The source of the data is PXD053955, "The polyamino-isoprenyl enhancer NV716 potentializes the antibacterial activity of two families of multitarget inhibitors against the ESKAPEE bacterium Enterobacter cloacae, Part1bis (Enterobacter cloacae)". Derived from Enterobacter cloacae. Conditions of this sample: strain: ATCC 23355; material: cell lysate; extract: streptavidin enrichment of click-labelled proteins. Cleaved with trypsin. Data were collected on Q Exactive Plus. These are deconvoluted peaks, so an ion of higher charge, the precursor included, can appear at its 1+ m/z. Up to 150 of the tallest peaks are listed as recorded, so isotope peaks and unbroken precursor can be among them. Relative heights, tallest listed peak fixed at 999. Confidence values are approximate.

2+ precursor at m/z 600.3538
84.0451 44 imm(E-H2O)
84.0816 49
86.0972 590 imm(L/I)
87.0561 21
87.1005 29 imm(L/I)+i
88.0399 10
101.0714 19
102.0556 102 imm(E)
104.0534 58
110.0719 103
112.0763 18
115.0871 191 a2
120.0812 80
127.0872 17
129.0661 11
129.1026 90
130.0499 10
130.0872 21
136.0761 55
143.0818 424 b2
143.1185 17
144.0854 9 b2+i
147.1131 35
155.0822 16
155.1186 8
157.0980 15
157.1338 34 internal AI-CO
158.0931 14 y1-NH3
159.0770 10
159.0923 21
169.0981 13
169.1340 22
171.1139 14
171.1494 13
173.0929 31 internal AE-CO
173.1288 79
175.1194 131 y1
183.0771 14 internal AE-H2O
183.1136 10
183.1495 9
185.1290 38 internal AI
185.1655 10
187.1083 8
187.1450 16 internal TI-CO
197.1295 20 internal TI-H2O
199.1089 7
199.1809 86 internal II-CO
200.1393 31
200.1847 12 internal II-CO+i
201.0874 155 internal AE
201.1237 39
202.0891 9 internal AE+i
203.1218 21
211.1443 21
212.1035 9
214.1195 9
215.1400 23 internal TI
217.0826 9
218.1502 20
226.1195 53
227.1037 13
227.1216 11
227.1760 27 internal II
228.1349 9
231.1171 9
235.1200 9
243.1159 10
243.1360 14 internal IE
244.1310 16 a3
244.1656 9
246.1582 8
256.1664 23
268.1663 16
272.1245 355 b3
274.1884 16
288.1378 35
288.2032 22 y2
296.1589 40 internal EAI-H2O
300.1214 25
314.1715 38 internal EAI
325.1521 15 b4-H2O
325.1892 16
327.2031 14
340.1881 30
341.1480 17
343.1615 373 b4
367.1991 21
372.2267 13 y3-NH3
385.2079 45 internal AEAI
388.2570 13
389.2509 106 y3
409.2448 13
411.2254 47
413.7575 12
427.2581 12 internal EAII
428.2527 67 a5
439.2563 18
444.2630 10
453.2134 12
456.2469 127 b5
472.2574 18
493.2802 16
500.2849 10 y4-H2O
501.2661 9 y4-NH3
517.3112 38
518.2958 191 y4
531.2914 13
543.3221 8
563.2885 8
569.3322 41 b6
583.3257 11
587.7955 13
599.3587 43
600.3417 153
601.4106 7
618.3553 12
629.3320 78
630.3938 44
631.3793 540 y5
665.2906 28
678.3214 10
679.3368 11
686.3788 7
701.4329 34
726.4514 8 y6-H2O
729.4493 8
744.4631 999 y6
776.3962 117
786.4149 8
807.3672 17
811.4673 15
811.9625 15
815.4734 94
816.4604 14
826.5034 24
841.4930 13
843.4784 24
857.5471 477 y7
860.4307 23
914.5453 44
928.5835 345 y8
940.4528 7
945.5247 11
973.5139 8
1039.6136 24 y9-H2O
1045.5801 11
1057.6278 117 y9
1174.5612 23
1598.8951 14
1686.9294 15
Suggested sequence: AAEAIIIETIR, high
Mass error: +0.8 ppm
Explained intensity: 70%
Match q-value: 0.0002